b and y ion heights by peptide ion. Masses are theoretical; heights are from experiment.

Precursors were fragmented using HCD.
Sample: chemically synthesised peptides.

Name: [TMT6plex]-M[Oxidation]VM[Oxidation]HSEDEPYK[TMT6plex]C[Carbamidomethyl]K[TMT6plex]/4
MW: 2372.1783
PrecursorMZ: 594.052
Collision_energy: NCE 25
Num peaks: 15
380.688 461 b4^2
385.232 154 y5^3
424.204 461 b5^2
488.725 230 b6^2
546.239 307 b7^2
577.344 999 y5^2
584.299 154 y10^3
610.760 461 b8^2
623.309 154 b3
641.865 461 y6^2
699.379 615 y7^2
760.368 77 b4
763.900 768 y8^2
807.416 922 y9^2
875.945 154 y10^2

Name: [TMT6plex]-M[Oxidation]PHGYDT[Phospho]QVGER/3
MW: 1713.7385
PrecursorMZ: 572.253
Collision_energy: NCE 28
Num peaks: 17
175.119 410 y1
306.162 629 b3^2
334.673 649 b4^2
361.183 559 y3
377.206 90 b1
416.205 450 b5^2
460.251 400 y4
473.718 999 b6^2
552.721 150 y9^2
588.310 470 y5
611.317 380 b3
677.789 110 b9^2
769.324 100 y6
770.821 110 b11^2
884.351 140 y7
1047.414 90 y8
1104.436 240 y9

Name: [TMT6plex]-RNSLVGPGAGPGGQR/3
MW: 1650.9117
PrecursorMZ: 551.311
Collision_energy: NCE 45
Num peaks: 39
175.119 789 y1
193.639 140 b1^2
250.661 170 b2^2
257.640 200 y5^2
286.151 200 y6^2
294.177 819 b3^2
303.178 50 y2
350.719 370 b4^2
360.199 90 y3
398.707 90 y9^2
400.253 100 b5^2
417.220 370 y4
427.217 20 y10^2
428.764 270 b6^2
477.290 100 b7^2
500.314 60 b2
505.801 470 b8^2
514.273 529 y5
541.319 180 b9^2
569.830 290 b10^2
571.295 809 y6
587.346 320 b3
618.357 30 b11^2
642.332 380 y7
646.867 60 b12^2
675.378 30 b13^2
699.353 999 y8
700.430 240 b4
796.406 350 y9
799.499 150 b5
853.427 679 y10
856.520 240 b6
952.496 160 y11
1010.594 50 b8
1065.580 30 y12
1081.632 30 b9
1138.653 50 b10
1152.612 40 y13
1266.655 40 y14

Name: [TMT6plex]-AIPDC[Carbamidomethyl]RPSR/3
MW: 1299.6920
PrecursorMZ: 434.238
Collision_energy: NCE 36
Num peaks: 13
175.119 120 y1
180.106 20 y3^2
258.156 10 y4^2
262.151 20 y2
301.207 230 b1
338.171 999 y5^2
359.204 220 y3
414.291 280 b2
444.211 50 y7^2
471.755 10 b6^2
500.753 10 y8^2
626.371 310 b4
887.415 20 y7

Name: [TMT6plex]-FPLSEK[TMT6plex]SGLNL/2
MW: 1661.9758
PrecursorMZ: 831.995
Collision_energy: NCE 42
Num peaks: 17
246.145 30 y2
377.239 999 b1
474.291 100 b2
580.858 40 b6^2
587.375 110 b3
624.374 30 b7^2
643.880 20 y10^2
652.884 80 b8^2
674.407 70 b4
709.426 20 b9^2
766.448 50 b10^2
803.450 100 b5
860.540 120 y6
989.583 40 y7
1076.615 80 y8
1189.699 30 y9
1286.752 180 y10

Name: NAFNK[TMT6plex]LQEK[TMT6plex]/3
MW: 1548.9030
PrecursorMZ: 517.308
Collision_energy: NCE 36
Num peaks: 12
186.087 400 b2
333.156 250 b3
376.276 989 y1
402.732 100 b5^2
505.318 999 y2
552.363 370 y5^2
609.385 859 y6^2
633.377 659 y3
682.919 699 y7^2
718.437 80 y8^2
746.461 470 y4
804.457 60 b5

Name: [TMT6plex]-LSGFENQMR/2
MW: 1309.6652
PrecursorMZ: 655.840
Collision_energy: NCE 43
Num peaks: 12
175.119 999 y1
306.159 120 y2
343.254 260 b1
430.286 190 b2
434.218 70 y3
487.308 400 b3
548.261 210 y4
634.376 400 b4
763.419 280 b5
877.462 170 b6
881.393 60 y7
968.425 110 y8

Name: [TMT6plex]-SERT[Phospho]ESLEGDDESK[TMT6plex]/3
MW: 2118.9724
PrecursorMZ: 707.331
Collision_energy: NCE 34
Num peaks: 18
301.677 200 b3^2
317.202 80 b1
376.276 539 y1
392.184 539 b4^2
446.245 260 b2
456.705 310 b5^2
463.308 819 y2
500.221 380 b6^2
556.763 280 b7^2
592.350 999 y3
621.284 569 b8^2
764.822 370 b11^2
822.404 180 y5
879.426 999 y6
1008.468 450 y7
1121.552 190 y8
1208.584 240 y9
1337.627 190 y10

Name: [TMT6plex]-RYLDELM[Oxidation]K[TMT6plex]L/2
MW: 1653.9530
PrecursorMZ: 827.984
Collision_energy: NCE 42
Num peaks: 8
386.271 310 b1
453.748 40 b5^2
489.360 250 y2
549.335 70 b2
662.419 100 b3
777.446 999 b4
906.488 180 b5
1019.572 50 b6

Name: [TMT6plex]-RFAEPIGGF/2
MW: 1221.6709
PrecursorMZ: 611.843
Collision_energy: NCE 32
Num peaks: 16
166.086 569 y1
223.108 250 y2
280.129 100 y3
367.213 410 b4^2
386.271 80 b1
415.740 999 b5^2
472.282 410 b6^2
490.266 280 y5
500.793 370 b7^2
529.303 509 b8^2
604.377 100 b3
733.419 509 b4
830.472 70 b5
943.556 270 b6
1000.578 230 b7
1057.599 130 b8

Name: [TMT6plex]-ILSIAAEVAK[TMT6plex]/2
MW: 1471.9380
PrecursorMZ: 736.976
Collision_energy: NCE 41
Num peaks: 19
343.254 999 b1
376.276 470 y1
409.253 20 y6^2
447.313 460 y2
456.338 490 b2
543.370 729 b3
546.381 270 y3
656.454 300 b4
675.424 180 y4
727.492 370 b5
746.461 260 y5
798.529 230 b6
817.498 340 y6
927.571 350 b7
930.582 100 y7
1017.614 170 y8
1026.640 110 b8
1097.677 60 b9
1130.698 190 y9

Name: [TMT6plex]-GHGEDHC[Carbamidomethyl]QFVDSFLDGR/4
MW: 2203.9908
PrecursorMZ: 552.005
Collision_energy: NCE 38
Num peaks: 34
175.119 380 y1
212.629 80 b2^2
230.629 20 y4^2
232.140 999 y2
241.140 20 b3^2
287.192 30 b1
288.138 30 b6^3
304.164 20 y5^2
305.661 20 b4^2
341.482 60 b7^3
347.167 679 y3
363.174 70 b5^2
384.168 280 b8^3
424.251 50 b2
431.704 330 b6^2
433.191 30 b9^3
460.251 440 y4
466.214 190 b10^3
481.272 20 b3
504.556 10 b11^3
511.719 410 b7^2
575.748 619 b8^2
607.320 140 y5
610.315 60 b4
640.276 20 y16^3
649.283 210 b9^2
694.352 180 y6
698.817 50 b10^2
725.342 180 b5
756.330 90 b11^2
809.379 200 y7
862.401 70 b6
908.447 30 y8
1022.431 10 b7